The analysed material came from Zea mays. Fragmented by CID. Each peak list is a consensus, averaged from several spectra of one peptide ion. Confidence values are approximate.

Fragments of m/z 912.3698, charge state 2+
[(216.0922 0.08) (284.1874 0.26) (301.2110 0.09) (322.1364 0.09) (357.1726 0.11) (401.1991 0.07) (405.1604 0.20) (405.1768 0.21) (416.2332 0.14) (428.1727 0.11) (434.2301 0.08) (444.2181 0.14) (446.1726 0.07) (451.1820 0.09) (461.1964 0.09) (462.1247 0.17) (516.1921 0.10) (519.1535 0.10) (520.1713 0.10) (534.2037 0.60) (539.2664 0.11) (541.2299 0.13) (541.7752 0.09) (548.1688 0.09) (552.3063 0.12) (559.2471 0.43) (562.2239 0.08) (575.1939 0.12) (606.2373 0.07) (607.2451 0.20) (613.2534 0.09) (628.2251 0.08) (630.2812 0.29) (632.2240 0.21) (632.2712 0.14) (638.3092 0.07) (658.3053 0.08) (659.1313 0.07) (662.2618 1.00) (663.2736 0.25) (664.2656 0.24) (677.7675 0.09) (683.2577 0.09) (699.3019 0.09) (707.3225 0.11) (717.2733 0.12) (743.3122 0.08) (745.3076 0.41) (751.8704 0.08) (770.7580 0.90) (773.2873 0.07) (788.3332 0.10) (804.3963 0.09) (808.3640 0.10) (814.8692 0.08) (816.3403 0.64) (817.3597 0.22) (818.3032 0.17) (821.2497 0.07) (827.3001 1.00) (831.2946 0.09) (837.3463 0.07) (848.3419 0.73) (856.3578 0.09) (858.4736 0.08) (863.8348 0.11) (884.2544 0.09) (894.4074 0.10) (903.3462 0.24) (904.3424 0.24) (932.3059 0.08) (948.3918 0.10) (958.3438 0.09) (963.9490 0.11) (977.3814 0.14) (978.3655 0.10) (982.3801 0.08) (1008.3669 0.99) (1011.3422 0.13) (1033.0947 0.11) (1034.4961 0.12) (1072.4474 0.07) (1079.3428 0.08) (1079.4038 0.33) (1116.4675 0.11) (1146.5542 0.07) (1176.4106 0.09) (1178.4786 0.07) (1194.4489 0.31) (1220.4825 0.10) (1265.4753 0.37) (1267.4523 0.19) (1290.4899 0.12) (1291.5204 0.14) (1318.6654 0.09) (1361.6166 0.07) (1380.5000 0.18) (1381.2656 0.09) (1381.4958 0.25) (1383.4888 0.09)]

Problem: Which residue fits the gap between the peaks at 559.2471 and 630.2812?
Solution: That is a gap of 71.0341, so it matches alanine (A) (residue mass 71.0371).

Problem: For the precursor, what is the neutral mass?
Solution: 1822.725 Da, calculated as (m/z − 1.00728) × 2.

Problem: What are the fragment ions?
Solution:
284.1874,b3
405.1768,y3
444.2181,b4
462.1247,int C[Carbamidomethyl]DAD
516.1921,y4-H2O
534.2037,y4
541.2299,b5-H2O
559.2471,b5
630.2812,b6
662.2618,y6
663.2736,y6 13C
745.3076,b7
770.7580,y13++
816.3403,b8
818.3032,y14-H2O++
827.3001,y14++
831.2946,y7-NH3
848.3419,y7
903.3462,prec-H2O++
958.3438,b9-H2O
1008.3669,y8
1079.4038,y9
1176.4106,y10-H2O
1194.4489,y10
1265.4753,y11
1290.4899,b12
1380.5000,y12
1381.4958,y12 13C

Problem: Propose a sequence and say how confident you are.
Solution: VALC[Carbamidomethyl]DADAC[Carbamidomethyl]WGAEDDR
Estimated probability: 0.99
Could also be: none found